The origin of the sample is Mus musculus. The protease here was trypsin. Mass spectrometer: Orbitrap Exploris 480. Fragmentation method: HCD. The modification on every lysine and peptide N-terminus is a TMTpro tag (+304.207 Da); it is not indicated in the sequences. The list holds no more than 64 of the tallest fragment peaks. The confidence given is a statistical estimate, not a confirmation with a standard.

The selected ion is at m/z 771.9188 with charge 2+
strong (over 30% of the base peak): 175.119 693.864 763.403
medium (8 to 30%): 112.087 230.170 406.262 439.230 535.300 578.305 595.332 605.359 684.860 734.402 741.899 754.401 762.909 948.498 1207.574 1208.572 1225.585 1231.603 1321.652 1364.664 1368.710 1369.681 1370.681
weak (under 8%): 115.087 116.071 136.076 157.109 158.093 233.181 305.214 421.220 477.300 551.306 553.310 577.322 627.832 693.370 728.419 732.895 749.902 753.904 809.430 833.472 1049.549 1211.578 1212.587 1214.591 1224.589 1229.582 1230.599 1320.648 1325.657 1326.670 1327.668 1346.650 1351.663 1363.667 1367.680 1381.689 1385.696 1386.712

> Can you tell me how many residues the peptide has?
The peptide is 10 residues long.

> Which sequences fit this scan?
TAQEVDTYRR
Confidence in the match: near certain

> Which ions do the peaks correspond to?
R-17 immonium at 112.087; Y immonium at 136.076; y1-18 at 157.109; y1-17 at 158.093; y1 at 175.119; whole tag at 305.214; b1 at 406.262; internal TYR at 421.220; b2 at 477.300; y4-18 at 577.322; y4-17 at 578.305; y4 at 595.332; b3 at 605.359; b9^2+ at 684.860; b4 at 734.402; prec-18^2+ at 762.909; prec-17^2+ at 763.403; y6 at 809.430; b5 at 833.472; b6 at 948.498; b7 at 1049.549; b9 at 1368.710

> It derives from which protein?
Probable ATP-dependent RNA helicase DDX5 (Ddx5, Q61656), residues 69 to 78; number of other genes with the same peptide: 1.